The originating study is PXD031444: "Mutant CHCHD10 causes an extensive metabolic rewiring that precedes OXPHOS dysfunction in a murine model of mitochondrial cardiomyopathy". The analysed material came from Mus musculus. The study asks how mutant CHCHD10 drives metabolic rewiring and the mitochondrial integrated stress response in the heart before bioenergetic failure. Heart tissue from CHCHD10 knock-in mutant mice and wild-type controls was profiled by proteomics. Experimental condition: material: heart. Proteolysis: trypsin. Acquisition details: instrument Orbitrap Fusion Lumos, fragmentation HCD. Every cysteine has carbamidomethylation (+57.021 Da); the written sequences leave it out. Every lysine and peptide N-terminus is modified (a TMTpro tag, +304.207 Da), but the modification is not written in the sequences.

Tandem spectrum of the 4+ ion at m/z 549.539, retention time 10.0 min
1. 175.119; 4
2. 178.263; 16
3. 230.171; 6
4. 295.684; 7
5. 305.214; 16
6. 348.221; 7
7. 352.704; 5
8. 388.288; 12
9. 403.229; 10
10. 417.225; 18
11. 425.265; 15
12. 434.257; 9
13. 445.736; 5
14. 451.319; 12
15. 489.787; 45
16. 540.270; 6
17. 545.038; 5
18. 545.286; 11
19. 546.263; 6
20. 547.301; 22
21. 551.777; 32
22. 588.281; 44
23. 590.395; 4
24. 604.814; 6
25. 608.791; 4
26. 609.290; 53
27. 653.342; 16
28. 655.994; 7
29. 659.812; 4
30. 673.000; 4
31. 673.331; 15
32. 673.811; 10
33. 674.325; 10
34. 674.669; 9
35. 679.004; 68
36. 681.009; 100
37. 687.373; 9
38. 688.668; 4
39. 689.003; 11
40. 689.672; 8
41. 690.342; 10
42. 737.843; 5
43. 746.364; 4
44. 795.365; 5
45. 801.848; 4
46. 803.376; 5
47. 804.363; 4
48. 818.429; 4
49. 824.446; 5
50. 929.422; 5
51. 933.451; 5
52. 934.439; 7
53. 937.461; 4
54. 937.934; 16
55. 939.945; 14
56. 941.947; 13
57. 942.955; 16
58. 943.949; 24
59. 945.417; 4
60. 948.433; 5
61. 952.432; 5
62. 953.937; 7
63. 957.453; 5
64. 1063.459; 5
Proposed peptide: ERNEGPDDEQNRK, 0.99
Monoisotopic mass: 2194.1224 Da; Explained intensity: 38%; Backbone bonds with an ion: 11 of 12; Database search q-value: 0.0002; Precursor neutral mass: 2194.127 Da; Order taken from the database: N11-R12
Peak annotations:
295.684 → b(2) 2+
305.214 → tag ion
352.704 → b(3) 2+
417.225 → b(4) 2+
425.265 → y(4) 2+
434.257 → b(1)
445.736 → b(5) 2+
451.319 → y(1)
489.787 → y(5) 2+
545.038 → prec-H2O 4+
545.286 → prec-NH3 4+
547.301 → y(6) 2+
551.777 → b(7) 2+
590.395 → y(2)-NH3
604.814 → y(7) 2+
609.290 → b(8) 2+
653.342 → y(8) 2+
673.331 → y(9)-NH3 2+
673.811 → b(9) 2+
687.373 → b(3)-NH3
737.843 → b(10) 2+